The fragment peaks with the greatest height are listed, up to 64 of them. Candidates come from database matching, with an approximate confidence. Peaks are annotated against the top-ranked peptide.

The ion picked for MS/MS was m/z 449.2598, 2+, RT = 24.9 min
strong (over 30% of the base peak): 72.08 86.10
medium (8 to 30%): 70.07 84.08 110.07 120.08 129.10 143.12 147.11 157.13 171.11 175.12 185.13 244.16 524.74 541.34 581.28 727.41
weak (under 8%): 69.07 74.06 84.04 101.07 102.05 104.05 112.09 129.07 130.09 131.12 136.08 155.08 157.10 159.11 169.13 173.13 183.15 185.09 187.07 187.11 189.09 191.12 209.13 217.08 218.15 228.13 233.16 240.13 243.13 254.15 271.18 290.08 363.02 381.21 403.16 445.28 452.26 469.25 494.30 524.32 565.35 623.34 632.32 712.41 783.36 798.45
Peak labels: y1 at 175.12; y5 at 541.34; y5 2+ at 271.18; y7 at 727.41; y8 at 798.45; b2 at 171.11; b3 at 228.13; y5-NH3 at 524.32; a2 at 143.12; AG-CO internal at 101.07; AG internal at 129.07; PG internal at 155.08; GE internal at 187.07; immonium P at 70.07; immonium V at 72.08; immonium E-H2O at 84.04; immonium L/I at 86.10; immonium E at 102.05; immonium R-NH3 at 112.09
Candidate sequences:
1. VAGEPGLVR, fairly high
Mods: none
Theoretical neutral mass: 896.5080 Da
Bonds covered: 5 of 8
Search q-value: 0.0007
Organism: Rattus norvegicus
Neutral mass: 896.505 Da
Further peaks fit a co-eluting peptide: LAFIAHPK, 2+, precursor 448.77. Ions: y1 at 147.11; b2 at 185.13; y2 at 244.16; b4 at 445.28; y4 at 452.26; y5 at 565.35; y6 at 712.41

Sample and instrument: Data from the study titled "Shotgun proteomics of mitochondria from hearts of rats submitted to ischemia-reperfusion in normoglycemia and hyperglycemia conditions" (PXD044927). Sample from Rattus norvegicus. Sample conditions: material: cardiac mitochondria; treatment: ex vivo ischemia-reperfusion; medium: hyperglycemic Krebs-Henseleit buffer. Digestion of the proteins employed trypsin. The instrument was Q Exactive HF.